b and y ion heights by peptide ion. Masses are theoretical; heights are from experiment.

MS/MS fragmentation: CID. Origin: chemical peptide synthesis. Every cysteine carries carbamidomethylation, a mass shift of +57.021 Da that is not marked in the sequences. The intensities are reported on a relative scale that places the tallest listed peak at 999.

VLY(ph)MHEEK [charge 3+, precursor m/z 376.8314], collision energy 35
147.113 10 y1
213.160 70 b2
276.155 50 y2
337.152 20 y5(2+)
362.648 20 b5(2+)
405.198 20 y3
427.169 50 b6(2+)
458.667 999 y6(2+)
491.691 40 b7(2+)
515.209 539 y7(2+)
542.257 20 y4
673.297 20 y5

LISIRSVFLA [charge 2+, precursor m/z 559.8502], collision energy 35
203.139 90 y2
227.175 150 b2
314.207 40 b3
350.207 180 y3
385.250 30 b7(2+)
403.250 40 y7(2+)
427.292 90 b4
446.766 120 y8(2+)
449.276 50 y4
458.784 410 b8(2+)
503.308 120 y9(2+)
515.326 999 b9(2+)
536.308 210 y5
583.393 70 b5
670.425 20 b6
692.409 130 y6
769.493 410 b7
805.493 50 y7
892.525 579 y8
916.561 589 b8
1005.609 10 y9
1029.646 20 b9

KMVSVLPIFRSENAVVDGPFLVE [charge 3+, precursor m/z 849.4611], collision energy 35
247.129 20 y2
360.213 20 y3
586.355 31 b10(2+)
604.334 31 y5
629.871 51 b11(2+)
658.396 31 b6
661.356 71 y6
694.392 31 b12(2+)
751.413 71 b13(2+)
766.391 31 y14(2+)
776.383 204 y7
786.932 61 b14(2+)
836.466 347 b15(2+)
875.451 102 y8
886.000 612 b16(2+)
943.514 306 b17(2+)
944.994 112 y17(2+)
972.025 234 b18(2+)
974.519 41 y9
1001.536 10 y18(2+)
1015.601 20 b9
1020.551 31 b19(2+)
1045.556 20 y10
1051.070 20 y19(2+)
1094.586 632 y20(2+)
1144.120 92 y21(2+)
1150.627 999 b21(2+)
1171.702 20 b10
1200.161 245 b22(2+)
1209.641 20 y22(2+)